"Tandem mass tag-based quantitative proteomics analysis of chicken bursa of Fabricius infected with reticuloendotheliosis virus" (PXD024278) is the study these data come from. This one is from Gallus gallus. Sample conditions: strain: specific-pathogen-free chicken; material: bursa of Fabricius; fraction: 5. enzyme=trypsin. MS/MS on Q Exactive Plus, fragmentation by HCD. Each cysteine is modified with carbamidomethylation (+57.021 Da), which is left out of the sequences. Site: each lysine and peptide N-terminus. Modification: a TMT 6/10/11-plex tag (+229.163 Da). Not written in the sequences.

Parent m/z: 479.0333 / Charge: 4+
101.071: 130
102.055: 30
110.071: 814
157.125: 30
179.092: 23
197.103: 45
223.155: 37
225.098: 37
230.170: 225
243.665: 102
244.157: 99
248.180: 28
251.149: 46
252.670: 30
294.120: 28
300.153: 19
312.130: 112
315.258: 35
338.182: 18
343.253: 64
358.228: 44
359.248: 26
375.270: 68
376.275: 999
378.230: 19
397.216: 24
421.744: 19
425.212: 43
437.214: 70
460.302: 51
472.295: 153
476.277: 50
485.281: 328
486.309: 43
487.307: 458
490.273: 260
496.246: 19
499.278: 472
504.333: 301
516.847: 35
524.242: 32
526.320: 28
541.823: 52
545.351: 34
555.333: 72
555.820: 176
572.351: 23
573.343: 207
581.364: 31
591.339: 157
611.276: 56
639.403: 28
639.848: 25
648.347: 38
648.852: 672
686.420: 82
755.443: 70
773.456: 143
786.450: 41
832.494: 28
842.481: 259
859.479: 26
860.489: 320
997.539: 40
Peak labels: y1 +K (376.275) | y2 +Q (504.333) | y2²⁺ (252.670) | b1 +I (343.253) | b2 +E (472.295) | b3 +T (573.343) | b4 +L (686.420) | b5 +S (773.456) | b6 +S (860.489) | b7 +H (997.539) | b7²⁺ (499.278) | b8²⁺ +I (555.820) | b9²⁺ +A (591.339) | b10²⁺ +D (648.852) | y1-NH3 (359.248) | y2-NH3 (487.307) | y2-NH3²⁺ (244.157) | y5-NH3 (786.450) | b3-H2O (555.333) | b5-H2O (755.443) | b6-H2O (842.481) | b7-H2O²⁺ (490.273) | b10-H2O²⁺ (639.848) | a1 (315.258) | a3 (545.351) | a6 (832.494) | SH-CO internal (197.103) | HI-CO internal (223.155) | SH internal (225.098) | HI internal (251.149) | SSH-H2O internal (294.120) | IAD internal (300.153) | SSH internal (312.130) | SHI internal (338.182) | LSSH internal (425.212) | HIAD internal (437.214) | imm(Q) (101.071) | imm(E) (102.055) | imm(H) (110.071) | cleaved tag (230.170)
Proposed peptides:
- IETLSSHIADIQK: 99%
PTMs: only the fixed ones
Error: +0.3 ppm
Matched intensity: 85%
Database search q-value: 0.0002
From protein: Lamin-B1 (LMNB1, P14731)
Position in protein: 299-311